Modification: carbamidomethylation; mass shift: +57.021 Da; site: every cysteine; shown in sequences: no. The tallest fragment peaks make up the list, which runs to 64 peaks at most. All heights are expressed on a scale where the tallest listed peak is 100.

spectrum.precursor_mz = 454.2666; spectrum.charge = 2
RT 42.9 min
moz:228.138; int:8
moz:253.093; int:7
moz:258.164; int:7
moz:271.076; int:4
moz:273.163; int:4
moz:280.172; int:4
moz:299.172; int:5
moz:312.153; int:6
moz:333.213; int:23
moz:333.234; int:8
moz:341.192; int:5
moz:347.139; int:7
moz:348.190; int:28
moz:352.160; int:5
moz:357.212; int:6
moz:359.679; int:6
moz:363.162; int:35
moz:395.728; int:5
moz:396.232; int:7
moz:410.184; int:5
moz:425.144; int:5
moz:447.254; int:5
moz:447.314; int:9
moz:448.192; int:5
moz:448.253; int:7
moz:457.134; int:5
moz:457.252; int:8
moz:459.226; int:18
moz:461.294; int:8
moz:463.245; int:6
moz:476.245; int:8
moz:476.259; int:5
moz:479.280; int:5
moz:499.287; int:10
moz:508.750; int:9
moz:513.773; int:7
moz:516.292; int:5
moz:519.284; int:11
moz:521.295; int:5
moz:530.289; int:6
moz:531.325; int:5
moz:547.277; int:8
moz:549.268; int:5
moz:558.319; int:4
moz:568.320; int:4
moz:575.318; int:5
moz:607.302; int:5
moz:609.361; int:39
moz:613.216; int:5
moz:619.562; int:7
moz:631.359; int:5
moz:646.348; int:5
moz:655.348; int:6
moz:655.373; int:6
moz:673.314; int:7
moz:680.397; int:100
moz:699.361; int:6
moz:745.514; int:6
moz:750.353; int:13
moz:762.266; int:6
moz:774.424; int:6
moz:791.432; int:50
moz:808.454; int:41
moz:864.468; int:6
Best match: VQAYLVSK (prob. 95%)
Modified residues: none | Elemental formula: C42H70N10O12 | Theoretical neutral mass: 906.5175 Da | Precursor mass error: +1.3 ppm | Specificity: one end was not made by the enzyme | Order not fixed by the main ion series: Y4-L5, V6-K8
Peak identities:
299.172: b3
333.213: y3
348.190: internal-AYL
395.728: y7-H2O^2
575.318: b5
609.361: y5
680.397: y6
791.432: y7-NH3
808.454: y7

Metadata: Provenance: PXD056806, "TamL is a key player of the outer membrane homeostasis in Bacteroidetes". organism=Flavobacterium johnsoniae. Sample conditions: medium: CYE medium. Digest: trypsin. Acquired on timsTOF Pro.